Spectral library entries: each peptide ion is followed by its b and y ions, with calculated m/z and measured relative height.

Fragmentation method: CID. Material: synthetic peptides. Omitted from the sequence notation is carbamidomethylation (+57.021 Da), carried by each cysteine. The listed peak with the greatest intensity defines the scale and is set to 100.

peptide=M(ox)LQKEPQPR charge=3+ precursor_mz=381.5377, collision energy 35
m/z 249.145, intensità 100 <y4^2+>
m/z 261.127, intensità 29 <b2>
m/z 272.172, intensità 94 <y2>
m/z 323.665, intensità 47 <b5^2+>
m/z 372.191, intensità 24 <b6^2+>
m/z 389.185, intensità 12 <b3>
m/z 400.230, intensità 12 <y3>
m/z 436.221, intensità 47 <b7^2+>
m/z 441.743, intensità 82 <y7^2+>
m/z 497.283, intensità 94 <y4>
m/z 498.285, intensità 76 <y8^2+>
m/z 517.280, intensità 6 <b4>
m/z 626.326, intensità 12 <y5>
m/z 646.323, intensità 29 <b5>

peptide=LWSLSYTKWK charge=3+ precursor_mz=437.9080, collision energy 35
m/z 300.171, intensità 14 <b2>
m/z 406.719, intensità 3 <y6^2+>
m/z 463.261, intensità 2 <y7^2+>
m/z 506.777, intensità 100 <y8^2+>
m/z 562.335, intensità 1 <y4>
m/z 583.306, intensità 2 <b9^2+>
m/z 599.816, intensità 29 <y9^2+>
m/z 812.430, intensità 3 <y6>

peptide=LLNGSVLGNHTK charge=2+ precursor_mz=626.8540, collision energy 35
m/z 227.175, intensità 9 <b2>
m/z 248.160, intensità 6 <y2>
m/z 341.218, intensità 8 <b3>
m/z 385.219, intensità 6 <y3>
m/z 398.240, intensità 5 <b4>
m/z 428.238, intensità 3 <y8^2+>
m/z 456.749, intensità 3 <y9^2+>
m/z 485.272, intensità 4 <b5>
m/z 499.262, intensità 11 <y4>
m/z 503.277, intensità 2 <b10^2+>
m/z 513.770, intensità 100 <y10^2+>
m/z 553.801, intensità 5 <b11^2+>
m/z 556.284, intensità 64 <y5>
m/z 570.312, intensità 31 <y11^2+>
m/z 584.340, intensità 16 <b6>
m/z 669.368, intensità 54 <y6>
m/z 697.424, intensità 12 <b7>
m/z 754.446, intensità 5 <b8>
m/z 768.436, intensità 30 <y7>
m/z 855.468, intensità 13 <y8>
m/z 868.489, intensità 8 <b9>
m/z 912.490, intensità 26 <y9>
m/z 1005.548, intensità 12 <b10>
m/z 1026.533, intensità 37 <y10>
m/z 1106.595, intensità 6 <b11>
m/z 1139.617, intensità 1 <y11>

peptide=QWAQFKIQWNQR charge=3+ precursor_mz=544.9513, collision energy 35
m/z 315.145, intensità 6 <b2>
m/z 366.183, intensità 11 <y5^2+>
m/z 386.182, intensità 17 <b3>
m/z 417.220, intensità 22 <y3>
m/z 422.725, intensità 17 <y6^2+>
m/z 486.772, intensità 89 <y7^2+>
m/z 560.307, intensità 100 <y8^2+>
m/z 603.300, intensità 61 <y4>
m/z 624.336, intensità 67 <y9^2+>
m/z 659.854, intensità 89 <y10^2+>
m/z 731.358, intensità 44 <y5>
m/z 844.442, intensità 17 <y6>

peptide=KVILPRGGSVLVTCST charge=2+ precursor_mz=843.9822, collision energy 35
m/z 341.255, intensità 5 <b3>
m/z 367.128, intensità 9 <y3>
m/z 454.339, intensità 16 <b4>
m/z 454.787, intensità 3 <b9^2+>
m/z 468.176, intensità 14 <y4>
m/z 504.322, intensità 2 <b10^2+>
m/z 551.392, intensità 2 <b5>
m/z 560.864, intensità 9 <b11^2+>
m/z 567.244, intensità 7 <y5>
m/z 568.790, intensità 1 <y11^2+>
m/z 610.398, intensità 19 <b12^2+>
m/z 617.316, intensità 6 <y12^2+>
m/z 660.922, intensità 23 <b13^2+>
m/z 673.858, intensità 2 <y13^2+>
m/z 680.328, intensità 8 <y6>
m/z 707.493, intensità 7 <b6>
m/z 730.401, intensità 11 <y14^2+>
m/z 740.937, intensità 52 <b14^2+>
m/z 764.514, intensità 4 <b7>
m/z 779.397, intensità 5 <y7>
m/z 784.453, intensità 96 <b15^2+>
m/z 821.536, intensità 14 <b8>
m/z 908.568, intensità 4 <b9>
m/z 923.450, intensità 2 <y9>
m/z 980.472, intensità 4 <y10>
m/z 1007.636, intensità 25 <b10>
m/z 1120.720, intensità 37 <b11>
m/z 1136.573, intensità 4 <y11>
m/z 1219.788, intensità 100 <b12>
m/z 1233.626, intensità 68 <y12>
m/z 1320.836, intensità 17 <b13>
m/z 1346.710, intensità 24 <y13>
m/z 1459.794, intensità 17 <y14>
m/z 1558.862, intensità 6 <y15>

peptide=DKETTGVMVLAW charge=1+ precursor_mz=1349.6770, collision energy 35
m/z 488.287, intensità 1 <y4>
m/z 575.267, intensità 1 <b5>
m/z 632.289, intensità 1 <b6>
m/z 718.396, intensità 2 <y6>
m/z 731.357, intensità 14 <b7>
m/z 775.417, intensità 1 <y7>
m/z 862.398, intensità 12 <b8>
m/z 961.466, intensità 39 <b9>
m/z 1074.550, intensità 58 <b10>
m/z 1145.587, intensità 100 <b11>
m/z 1234.650, intensità 11 <y11>

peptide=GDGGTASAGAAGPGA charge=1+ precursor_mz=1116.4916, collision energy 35
m/z 372.188, intensità 8 <y5>
m/z 443.225, intensità 6 <y6>
m/z 459.183, intensità 2 <b6>
m/z 500.246, intensità 43 <y7>
m/z 571.283, intensità 28 <y8>
m/z 617.253, intensità 8 <b8>
m/z 658.315, intensità 34 <y9>
m/z 674.274, intensità 9 <b9>
m/z 729.353, intensità 13 <y10>
m/z 745.311, intensità 45 <b10>
m/z 830.400, intensità 6 <y11>
m/z 887.422, intensità 4 <y12>
m/z 944.443, intensità 38 <y13>
m/z 1027.444, intensità 100 <b14>

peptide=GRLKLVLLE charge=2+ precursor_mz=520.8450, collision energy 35
m/z 148.060, intensità 1 <y1>
m/z 214.130, intensità 3 <b2>
m/z 228.158, intensità 1 <b4^2+>
m/z 261.145, intensità 30 <y2>
m/z 284.700, intensità 1 <b5^2+>
m/z 327.214, intensità 10 <b3>
m/z 334.234, intensità 6 <b6^2+>
m/z 374.229, intensità 6 <y3>
m/z 390.776, intensità 47 <b7^2+>
m/z 447.318, intensità 100 <b8^2+>
m/z 455.309, intensità 17 <b4>
m/z 473.297, intensità 3 <y4>
m/z 568.393, intensità 21 <b5>
m/z 586.381, intensità 2 <y5>
m/z 667.461, intensità 54 <b6>
m/z 780.545, intensità 68 <b7>
m/z 827.560, intensità 3 <y7>
m/z 893.629, intensità 6 <b8>

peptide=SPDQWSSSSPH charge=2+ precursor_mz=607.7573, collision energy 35
m/z 185.092, intensità 4 <b2>
m/z 253.130, intensità 27 <y2>
m/z 300.119, intensità 17 <b3>
m/z 301.132, intensità 2 <y6^2+>
m/z 340.162, intensità 11 <y3>
m/z 394.172, intensità 2 <y7^2+>
m/z 427.194, intensità 16 <y4>
m/z 428.178, intensità 29 <b4>
m/z 458.201, intensità 4 <y8^2+>
m/z 514.226, intensità 42 <y5>
m/z 515.715, intensità 16 <y9^2+>
m/z 564.241, intensità 36 <y10^2+>
m/z 601.258, intensità 37 <y6>
m/z 614.257, intensità 7 <b5>
m/z 701.289, intensità 10 <b6>
m/z 787.337, intensità 100 <y7>
m/z 788.321, intensità 39 <b7>
m/z 875.353, intensità 6 <b8>
m/z 915.396, intensità 18 <y8>
m/z 962.385, intensità 6 <b9>
m/z 1030.422, intensità 20 <y9>
m/z 1059.438, intensità 4 <b10>

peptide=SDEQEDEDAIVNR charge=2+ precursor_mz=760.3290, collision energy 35
m/z 289.162, intensità 28 <y2>
m/z 332.109, intensità 4 <b3>
m/z 388.230, intensità 100 <y3>
m/z 460.167, intensità 6 <b4>
m/z 501.314, intensità 40 <y4>
m/z 572.352, intensità 23 <y5>
m/z 589.210, intensità 17 <b5>
m/z 594.778, intensità 6 <y10^2+>
m/z 659.299, intensità 12 <y11^2+>
m/z 687.378, intensità 30 <y6>
m/z 704.237, intensità 11 <b6>
m/z 816.421, intensità 20 <y7>
m/z 833.280, intensità 14 <b7>
m/z 931.448, intensità 40 <y8>
m/z 948.307, intensità 13 <b8>
m/z 1019.344, intensità 27 <b9>
m/z 1060.491, intensità 30 <y9>
m/z 1132.428, intensità 74 <b10>
m/z 1188.549, intensità 6 <y10>
m/z 1231.496, intensità 37 <b11>
m/z 1345.539, intensità 7 <b12>

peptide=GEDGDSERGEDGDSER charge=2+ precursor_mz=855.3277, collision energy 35
m/z 391.194, intensità 41 <y3>
m/z 510.721, intensità 8 <y9^2+>
m/z 563.242, intensità 74 <y5>
m/z 575.242, intensità 1 <y10^2+>
m/z 618.758, intensità 82 <y11^2+>
m/z 660.235, intensità 3 <b13^2+>
m/z 676.271, intensità 2 <y12^2+>
m/z 678.269, intensità 7 <y6>
m/z 690.221, intensità 1 <b7>
m/z 704.782, intensità 100 <y13^2+>
m/z 762.296, intensità 29 <y14^2+>
m/z 807.312, intensità 5 <y7>
m/z 846.322, intensità 40 <b8>
m/z 864.333, intensità 8 <y8>
m/z 903.344, intensità 1 <b9>
m/z 1020.434, intensità 3 <y9>
m/z 1032.386, intensità 6 <b10>
m/z 1147.413, intensità 81 <b11>
m/z 1149.477, intensità 9 <y10>
m/z 1319.462, intensità 38 <b13>
m/z 1406.494, intensità 1 <b14>
m/z 1535.536, intensità 7 <b15>

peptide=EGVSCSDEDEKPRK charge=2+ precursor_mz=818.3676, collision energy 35
m/z 286.140, intensità 1 <b3>
m/z 303.214, intensità 5 <y2>
m/z 373.172, intensità 1 <b4>
m/z 400.267, intensità 54 <y3>
m/z 528.362, intensità 76 <y4>
m/z 533.202, intensità 2 <b5>
m/z 552.270, intensità 6 <y9^2+>
m/z 620.234, intensità 2 <b6>
m/z 632.285, intensità 6 <y10^2+>
m/z 657.404, intensità 99 <y5>
m/z 667.264, intensità 8 <b12^2+>
m/z 675.801, intensità 36 <y11^2+>
m/z 725.336, intensità 9 <y12^2+>
m/z 735.261, intensità 22 <b7>
m/z 745.315, intensità 71 <b13^2+>
m/z 753.846, intensità 100 <y13^2+>
m/z 772.431, intensità 40 <y6>
m/z 864.304, intensità 5 <b8>
m/z 901.474, intensità 62 <y7>
m/z 979.331, intensità 33 <b9>
m/z 1016.501, intensità 15 <y8>
m/z 1103.533, intensità 36 <y9>
m/z 1108.374, intensità 28 <b10>
m/z 1236.469, intensità 15 <b11>
m/z 1263.563, intensità 10 <y10>
m/z 1333.521, intensità 2 <b12>
m/z 1350.595, intensità 14 <y11>
m/z 1489.622, intensità 2 <b13>

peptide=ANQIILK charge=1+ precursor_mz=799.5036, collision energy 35
m/z 260.197, intensità 5 <y2>
m/z 314.146, intensità 45 <b3>
m/z 373.281, intensità 41 <y3>
m/z 427.230, intensità 100 <b4>
m/z 486.365, intensità 19 <y4>
m/z 540.314, intensità 92 <b5>
m/z 614.424, intensità 10 <y5>
m/z 653.398, intensità 46 <b6>
m/z 728.466, intensità 3 <y6>